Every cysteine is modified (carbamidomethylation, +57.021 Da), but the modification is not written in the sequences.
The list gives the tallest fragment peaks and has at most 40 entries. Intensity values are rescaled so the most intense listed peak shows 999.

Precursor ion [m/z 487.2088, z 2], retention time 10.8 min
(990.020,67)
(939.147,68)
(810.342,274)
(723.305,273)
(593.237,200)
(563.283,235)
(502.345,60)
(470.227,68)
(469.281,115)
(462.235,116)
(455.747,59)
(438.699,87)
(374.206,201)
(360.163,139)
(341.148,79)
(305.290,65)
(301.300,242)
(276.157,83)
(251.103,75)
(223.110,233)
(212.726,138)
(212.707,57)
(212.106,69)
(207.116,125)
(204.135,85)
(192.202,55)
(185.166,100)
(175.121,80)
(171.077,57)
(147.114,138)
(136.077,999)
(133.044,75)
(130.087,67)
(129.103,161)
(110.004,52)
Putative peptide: YSCTTEGR (confidence 99%)
Error: +6.1 ppm
Explained intensity: 47%
Cleavages seen: 5 of 7
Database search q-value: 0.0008
Protein match: Fibronectin (FN1, P02751)
Position in protein: 372-379
Protein's organism: Homo sapiens
Labelled peaks:
175.121,y1
462.235,y4
563.283,y5
723.305,y6
810.342,y7
251.103,b2
223.110,a2
133.044,immonium C(cam)
136.077,immonium Y

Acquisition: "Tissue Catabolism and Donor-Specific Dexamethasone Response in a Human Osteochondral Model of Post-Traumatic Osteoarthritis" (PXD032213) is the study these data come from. The biological material was derived from Homo sapiens. The sample: material: explant culture medium; clinical group: normal (Collins grade 0-1); treatment: mechanical injury + TNF-alpha/IL-6/sIL-6R; dose: 60% strain impact; 25 ng/mL TNF-alpha + 50 ng/mL IL-6 + 250 ng/mL sIL-6R; time: pooled medium days 3-21; medium: low-glucose phenol red-free DMEM. Protease for the digest: trypsin. Spectra were acquired by HCD fragmentation; the instrument was Q Exactive HF-X.